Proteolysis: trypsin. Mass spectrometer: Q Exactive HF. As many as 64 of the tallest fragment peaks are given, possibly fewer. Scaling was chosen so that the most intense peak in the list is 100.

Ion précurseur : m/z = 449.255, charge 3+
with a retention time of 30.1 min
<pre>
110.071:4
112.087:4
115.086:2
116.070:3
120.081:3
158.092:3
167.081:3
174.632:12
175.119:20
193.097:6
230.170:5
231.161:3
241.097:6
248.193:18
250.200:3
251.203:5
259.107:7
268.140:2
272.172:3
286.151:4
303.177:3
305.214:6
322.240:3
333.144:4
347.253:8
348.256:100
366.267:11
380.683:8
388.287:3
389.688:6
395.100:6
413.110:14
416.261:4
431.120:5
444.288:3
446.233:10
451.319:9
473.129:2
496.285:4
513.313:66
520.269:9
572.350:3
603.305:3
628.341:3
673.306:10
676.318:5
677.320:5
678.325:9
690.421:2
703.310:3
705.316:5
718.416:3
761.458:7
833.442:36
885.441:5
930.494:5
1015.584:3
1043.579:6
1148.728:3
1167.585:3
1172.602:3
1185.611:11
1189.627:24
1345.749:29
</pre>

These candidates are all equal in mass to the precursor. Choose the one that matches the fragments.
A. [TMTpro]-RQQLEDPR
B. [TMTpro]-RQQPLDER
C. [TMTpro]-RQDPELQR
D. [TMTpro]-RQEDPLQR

Option D. Count the b and y ions that match: 4 for A, 3 for B, 7 for C and 11 for D.

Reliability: high, 99%
Fragment annotation:
m/z 112.087: imm. R-NH3
m/z 158.092: y1-NH3
m/z 175.119: y1
m/z 231.161: b1++
m/z 286.151: y2-NH3
m/z 303.177: y2
m/z 305.214: whole tag
m/z 416.261: y3
m/z 496.285: y4-NH3
m/z 513.313: y4
m/z 572.350: b2-NH3
m/z 628.341: y5
m/z 690.421: a3
m/z 718.416: b3
m/z 833.442: b4
m/z 885.441: y7
m/z 930.494: b5
m/z 1015.584: a6
m/z 1043.579: b6
m/z 1345.749: precursor